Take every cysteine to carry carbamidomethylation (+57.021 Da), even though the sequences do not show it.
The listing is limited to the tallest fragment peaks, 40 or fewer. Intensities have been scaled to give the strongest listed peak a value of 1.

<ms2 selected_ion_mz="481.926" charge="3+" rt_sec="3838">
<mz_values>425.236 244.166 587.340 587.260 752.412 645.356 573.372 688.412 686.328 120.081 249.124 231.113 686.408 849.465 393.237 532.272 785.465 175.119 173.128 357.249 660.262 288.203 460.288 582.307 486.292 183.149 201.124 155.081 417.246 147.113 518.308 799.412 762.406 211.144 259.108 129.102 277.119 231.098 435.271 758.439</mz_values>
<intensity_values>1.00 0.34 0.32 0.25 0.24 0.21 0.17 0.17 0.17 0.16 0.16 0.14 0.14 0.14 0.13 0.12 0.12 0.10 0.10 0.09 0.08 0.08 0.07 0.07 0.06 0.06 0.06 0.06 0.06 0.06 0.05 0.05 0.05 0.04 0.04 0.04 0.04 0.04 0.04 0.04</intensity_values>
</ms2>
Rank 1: SRPMDVILDEIR
Estimated probability: 99%
PTMs: none; Chemical formula: C61H106N18O20S; Calculated mass: 1442.7551 Da; Bonds covered: 7 of 11; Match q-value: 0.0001; Protein match: tRNA-2-methylthio-N(6)-dimethylallyladenosine synthase (miaB, A0A857DJH1); Residues: 179-190; Species: Dehalobacter restrictus; Observed mass: 1442.756 Da
Annotated peaks: y1 at 175.12; y2 at 288.20; y3 at 417.25; y4 at 532.27; b5 at 587.26; y5 at 645.36; b6 at 686.33; y6 at 758.44; b7 at 799.41
Looks chimeric with: IPGIM[Oxidation]FLR (2+, m/z 481.78): b2 at 211.14; y3 at 435.27; y4 at 582.31; y6 at 752.41; y7 at 849.47

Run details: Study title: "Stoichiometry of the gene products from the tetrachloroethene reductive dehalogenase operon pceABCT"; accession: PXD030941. Source organism: Dehalobacter restrictus. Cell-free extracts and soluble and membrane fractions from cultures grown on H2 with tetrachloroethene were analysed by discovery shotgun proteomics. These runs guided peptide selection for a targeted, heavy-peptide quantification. Proteins were digested with trypsin. Spectra were recorded on Orbitrap Exploris 480 using HCD fragmentation.